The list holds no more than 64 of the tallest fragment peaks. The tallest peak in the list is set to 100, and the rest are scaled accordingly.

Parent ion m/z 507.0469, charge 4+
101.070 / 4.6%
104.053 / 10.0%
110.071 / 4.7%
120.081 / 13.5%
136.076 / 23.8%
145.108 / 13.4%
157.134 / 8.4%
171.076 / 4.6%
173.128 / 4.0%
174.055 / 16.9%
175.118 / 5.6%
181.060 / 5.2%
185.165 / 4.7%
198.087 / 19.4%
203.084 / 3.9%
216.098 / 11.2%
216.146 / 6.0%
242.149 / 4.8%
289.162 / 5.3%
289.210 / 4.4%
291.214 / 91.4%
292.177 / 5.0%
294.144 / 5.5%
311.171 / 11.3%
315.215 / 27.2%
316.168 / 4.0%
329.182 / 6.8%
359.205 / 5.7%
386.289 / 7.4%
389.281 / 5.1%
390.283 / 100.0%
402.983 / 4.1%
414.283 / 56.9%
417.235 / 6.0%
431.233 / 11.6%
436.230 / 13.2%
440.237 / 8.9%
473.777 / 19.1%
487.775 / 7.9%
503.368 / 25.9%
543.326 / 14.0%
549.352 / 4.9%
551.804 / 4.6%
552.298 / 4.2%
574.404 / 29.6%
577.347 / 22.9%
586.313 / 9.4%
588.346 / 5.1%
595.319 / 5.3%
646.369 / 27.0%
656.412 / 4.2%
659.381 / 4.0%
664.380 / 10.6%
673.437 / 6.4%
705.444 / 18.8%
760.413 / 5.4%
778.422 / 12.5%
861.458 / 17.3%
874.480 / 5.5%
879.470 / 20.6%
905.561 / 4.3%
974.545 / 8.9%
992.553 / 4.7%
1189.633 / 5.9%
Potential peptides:
  [+144.1021]-AVVYSNTIQSIMAIVK[+144.1021]: 0.99
Modifications: an iTRAQ 4-plex tag on the N-terminus and an iTRAQ 4-plex tag on K16
Elemental formula: C86[13C]6H157N21[15N]2O25S
Calculated monoisotopic mass: 2024.1584 Da
Bonds covered: 14 of 15
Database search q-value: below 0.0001
Organism: Mus musculus
Measured neutral mass: 2024.158 Da
Order taken from the database: S10-I11
Fragment annotation: [(101.070, "immonium Q"), (104.053, "immonium M"), (136.076, "immonium Y"), (145.108, "cleaved tag"), (198.087, "int NT-H2O"), (203.084, "int MA"), (216.098, "int NT"), (216.146, "b1"), (242.149, "int IQ"), (291.214, "y1"), (311.171, "int NTI-H2O"), (315.215, "b2"), (316.168, "int IMA"), (329.182, "int NTI"), (386.289, "a3"), (390.283, "y2"), (414.283, "b3"), (503.368, "y3"), (549.352, "a4"), (574.404, "y4"), (577.347, "b4"), (646.369, "b5-H2O"), (664.380, "b5"), (705.444, "y5"), (760.413, "b6-H2O"), (778.422, "b6"), (861.458, "b7-H2O"), (879.470, "b7"), (905.561, "y7"), (974.545, "b8-H2O"), (992.553, "b8"), (1189.633, "b10-H2O")]

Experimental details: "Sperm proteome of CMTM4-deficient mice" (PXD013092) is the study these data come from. Organism(s): Mus musculus. Sample conditions: material: sperm; itraq mix: Cmtm4 knockout and wild type. For digestion, trypsin was used. MS used: Q Exactive.